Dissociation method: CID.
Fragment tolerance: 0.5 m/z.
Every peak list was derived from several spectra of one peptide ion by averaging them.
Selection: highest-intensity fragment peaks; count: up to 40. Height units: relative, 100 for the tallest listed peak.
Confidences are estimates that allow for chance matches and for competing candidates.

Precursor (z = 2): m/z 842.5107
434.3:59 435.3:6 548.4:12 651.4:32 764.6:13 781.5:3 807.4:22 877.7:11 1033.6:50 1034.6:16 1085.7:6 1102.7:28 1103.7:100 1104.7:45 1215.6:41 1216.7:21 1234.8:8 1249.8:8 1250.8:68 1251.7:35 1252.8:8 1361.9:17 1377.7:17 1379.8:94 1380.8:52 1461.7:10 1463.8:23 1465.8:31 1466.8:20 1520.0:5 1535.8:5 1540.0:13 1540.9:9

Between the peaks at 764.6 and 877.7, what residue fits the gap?
For a gap of 113.1, the match is leucine or isoleucine (L/I), with residue mass 113.1.

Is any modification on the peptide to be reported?
Yes, this peptide has an iTRAQ 8-plex tag on the N-terminus and an iTRAQ 8-plex tag on K9.

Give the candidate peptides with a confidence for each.
(itraq8)-EFPELLSIK(itraq8)
How sure: firm, 99%
Could also be: none in contention

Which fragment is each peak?
b(1)+ (434.3); b(1)+ isotope (435.3); y(3)+ (651.4); y(4)+ (764.6); b(4)+ (807.4); y(5)+ (877.7); b(6)+ (1033.6); b(6)+ isotope (1034.6); y(7)-H2O+ (1085.7); b(7)-H2O+ (1102.7); y(7)+ (1103.7); y(7)+ isotope (1104.7); b(8)-H2O+ (1215.6); b(8)-H2O+ isotope (1216.7); y(8)+ (1250.8); y(8)+ isotope (1251.7)